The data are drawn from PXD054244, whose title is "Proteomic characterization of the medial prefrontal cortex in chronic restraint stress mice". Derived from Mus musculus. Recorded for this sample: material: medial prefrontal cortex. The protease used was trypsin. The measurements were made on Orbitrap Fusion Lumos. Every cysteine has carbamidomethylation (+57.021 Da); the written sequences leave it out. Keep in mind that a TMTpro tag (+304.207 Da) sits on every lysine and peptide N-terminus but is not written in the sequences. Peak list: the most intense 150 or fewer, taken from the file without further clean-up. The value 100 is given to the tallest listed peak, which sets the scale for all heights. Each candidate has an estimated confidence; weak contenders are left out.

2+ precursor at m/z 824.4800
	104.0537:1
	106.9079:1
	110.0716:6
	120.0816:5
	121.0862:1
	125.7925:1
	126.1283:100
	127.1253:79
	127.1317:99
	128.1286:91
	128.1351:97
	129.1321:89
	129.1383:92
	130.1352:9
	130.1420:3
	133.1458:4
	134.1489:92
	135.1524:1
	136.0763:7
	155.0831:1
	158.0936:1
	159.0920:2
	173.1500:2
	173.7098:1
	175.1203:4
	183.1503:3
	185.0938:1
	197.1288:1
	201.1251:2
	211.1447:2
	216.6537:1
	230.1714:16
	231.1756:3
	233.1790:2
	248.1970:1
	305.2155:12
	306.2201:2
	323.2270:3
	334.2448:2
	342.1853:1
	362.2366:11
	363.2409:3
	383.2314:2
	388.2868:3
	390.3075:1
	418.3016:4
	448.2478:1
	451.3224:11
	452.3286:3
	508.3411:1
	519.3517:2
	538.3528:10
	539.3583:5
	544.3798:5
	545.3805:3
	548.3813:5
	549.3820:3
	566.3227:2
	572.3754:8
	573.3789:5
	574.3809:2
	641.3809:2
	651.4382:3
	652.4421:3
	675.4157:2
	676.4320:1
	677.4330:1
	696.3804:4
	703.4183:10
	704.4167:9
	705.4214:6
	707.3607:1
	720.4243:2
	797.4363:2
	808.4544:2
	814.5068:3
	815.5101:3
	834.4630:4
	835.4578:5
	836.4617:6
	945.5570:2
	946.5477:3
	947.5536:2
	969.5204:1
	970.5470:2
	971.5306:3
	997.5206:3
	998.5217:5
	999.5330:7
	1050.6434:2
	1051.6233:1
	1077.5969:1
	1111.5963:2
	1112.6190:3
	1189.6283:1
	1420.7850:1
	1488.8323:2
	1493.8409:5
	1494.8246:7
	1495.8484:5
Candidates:
#1 GPLMMYISK: 0.99
PTMs: only the fixed ones; Molecular formula: C63[13C]14H128N12[15N]4O18S2; Bond coverage: 7 of 8; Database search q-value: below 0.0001; Organism: Mus musculus; Stretches of unproven order: P2-L3
Peaks accounted for:
451.32 y1
538.35 y2
651.44 y3
814.51 y4
945.56 y5
362.24 b1
572.38 b3
703.42 b4
834.46 b5
997.52 b6
334.24 a1
544.38 a3
969.52 a6
342.19 PLM internal
104.05 imm M
136.08 imm Y
305.22 whole tag
126.13 reporter ion
127.13 reporter ion
127.13 reporter ion
128.13 reporter ion
128.14 reporter ion
129.13 reporter ion
129.14 reporter ion
130.14 reporter ion
130.14 reporter ion
133.15 reporter ion
134.15 reporter ion
135.15 reporter ion
306.22 whole tag iso1
363.24 b1 iso1
452.33 y1 iso1
539.36 y2 iso1
545.38 a3 iso1
573.38 b3 iso1
574.38 b3 iso2
704.42 b4 iso1
705.42 b4 iso2
815.51 y4 iso1